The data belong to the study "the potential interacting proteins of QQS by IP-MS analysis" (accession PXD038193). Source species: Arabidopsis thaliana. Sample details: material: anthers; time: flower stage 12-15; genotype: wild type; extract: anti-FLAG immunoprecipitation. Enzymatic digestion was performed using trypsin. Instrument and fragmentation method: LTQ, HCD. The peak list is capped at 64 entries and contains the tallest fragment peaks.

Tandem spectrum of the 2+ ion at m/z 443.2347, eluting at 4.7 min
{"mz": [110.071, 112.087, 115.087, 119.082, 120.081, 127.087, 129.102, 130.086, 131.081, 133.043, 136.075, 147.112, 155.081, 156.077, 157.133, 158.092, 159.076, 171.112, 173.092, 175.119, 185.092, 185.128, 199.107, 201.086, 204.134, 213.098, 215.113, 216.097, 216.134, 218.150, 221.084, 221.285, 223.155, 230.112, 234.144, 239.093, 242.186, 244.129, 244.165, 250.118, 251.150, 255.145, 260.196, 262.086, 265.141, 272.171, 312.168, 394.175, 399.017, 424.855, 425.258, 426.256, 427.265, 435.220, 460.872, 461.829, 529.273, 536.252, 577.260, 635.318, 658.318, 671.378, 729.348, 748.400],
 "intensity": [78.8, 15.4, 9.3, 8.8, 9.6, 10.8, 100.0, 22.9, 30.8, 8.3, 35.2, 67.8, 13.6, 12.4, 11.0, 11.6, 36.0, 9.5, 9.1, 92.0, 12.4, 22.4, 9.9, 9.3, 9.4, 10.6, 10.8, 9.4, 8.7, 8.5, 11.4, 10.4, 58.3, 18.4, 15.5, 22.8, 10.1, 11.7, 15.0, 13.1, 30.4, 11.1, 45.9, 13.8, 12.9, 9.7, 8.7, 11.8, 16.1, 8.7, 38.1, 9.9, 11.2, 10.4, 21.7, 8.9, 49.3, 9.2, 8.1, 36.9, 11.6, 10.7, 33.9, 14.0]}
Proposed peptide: HIVAAC(cam)SK
How sure: high, 99%
Other candidates: none in contention
Molecular formula: C37H64N12O11S
Monoisotopic mass: 884.4538 Da
Precursor mass error: +1.2 ppm
Explained intensity: 35%
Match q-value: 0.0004
Stretches of unproven order: none
Matched peaks:
* 110.071 = Imm-H
* 129.102 = y1-H2O
* 130.086 = y1-NH3
* 133.043 = Imm-C(cam)
* 147.112 = y1
* 216.134 = y2-H2O
* 223.155 = a2
* 234.144 = y2
* 251.150 = b2
* 394.175 = y3
* 536.252 = y5
* 635.318 = y6
* 748.400 = y7